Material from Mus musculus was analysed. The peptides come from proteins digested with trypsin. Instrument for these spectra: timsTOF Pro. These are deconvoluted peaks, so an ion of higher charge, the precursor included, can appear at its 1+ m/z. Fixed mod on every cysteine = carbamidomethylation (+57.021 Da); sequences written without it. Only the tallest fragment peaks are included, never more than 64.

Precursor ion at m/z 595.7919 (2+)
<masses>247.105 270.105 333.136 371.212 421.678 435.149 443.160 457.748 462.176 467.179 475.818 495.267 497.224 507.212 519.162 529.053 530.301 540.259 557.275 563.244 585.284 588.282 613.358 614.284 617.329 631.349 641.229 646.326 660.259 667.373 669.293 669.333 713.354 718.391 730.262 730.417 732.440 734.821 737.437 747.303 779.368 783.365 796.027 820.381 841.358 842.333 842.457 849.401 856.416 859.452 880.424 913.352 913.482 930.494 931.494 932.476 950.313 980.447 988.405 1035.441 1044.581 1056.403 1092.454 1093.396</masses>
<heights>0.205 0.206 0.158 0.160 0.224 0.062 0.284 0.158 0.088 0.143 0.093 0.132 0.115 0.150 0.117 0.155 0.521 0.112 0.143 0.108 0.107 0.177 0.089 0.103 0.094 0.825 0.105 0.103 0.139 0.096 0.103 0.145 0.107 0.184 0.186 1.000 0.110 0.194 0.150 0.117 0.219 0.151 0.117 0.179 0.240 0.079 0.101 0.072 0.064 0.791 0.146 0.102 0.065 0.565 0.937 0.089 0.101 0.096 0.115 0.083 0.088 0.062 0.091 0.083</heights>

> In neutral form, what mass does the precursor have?
By the relation M = (m/z − 1.00728) × 2, M is 1189.569 Da.

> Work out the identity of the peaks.
443.160 b4-H2O; 530.301 y4; 631.349 y5; 730.417 y6; 859.452 y7; 930.494 y8

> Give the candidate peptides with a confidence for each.
#1 EMAEVTLQNR - 0.99